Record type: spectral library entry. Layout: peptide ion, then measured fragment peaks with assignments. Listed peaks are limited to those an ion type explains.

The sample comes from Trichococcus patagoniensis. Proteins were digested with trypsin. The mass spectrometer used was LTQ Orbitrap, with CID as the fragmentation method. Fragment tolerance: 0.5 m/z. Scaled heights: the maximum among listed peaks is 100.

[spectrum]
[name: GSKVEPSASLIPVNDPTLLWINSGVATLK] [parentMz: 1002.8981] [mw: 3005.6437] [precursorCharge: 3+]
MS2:
789.3 / 17 <y_8>
796.5 / 7 <b_16 2+>
814.4 / 3 <y_15 2+>
902.4 / 21 <y_9>
903.4 / 21 <b_18 2+>
956.3 / 8 <b_10>
957.2 / 5 <b_10 13C>
960.1 / 42 <b_19 2+>
969.4 / 100 <y_18 2+>
1026.2 / 15 <y_19 2+>
1052.7 / 14 <b_20 2+>
1069.2 / 58 <b_11>
1070.3 / 31 <b_11 13C>
1088.4 / 38 <y_10>
1089.5 / 13 <y_10 13C>
1109.6 / 14 <b_21 2+>
1210.2 / 4 <b_23 2+>
1265.4 / 4 <b_13>
1287.9 / 10 <b_25 2+>
1323.8 / 16 <b_26 2+>
1374.1 / 6 <b_27 2+>
1431.0 / 14 <b_28 2+>
1512.7 / 6 <y_14>
Certainty: 99%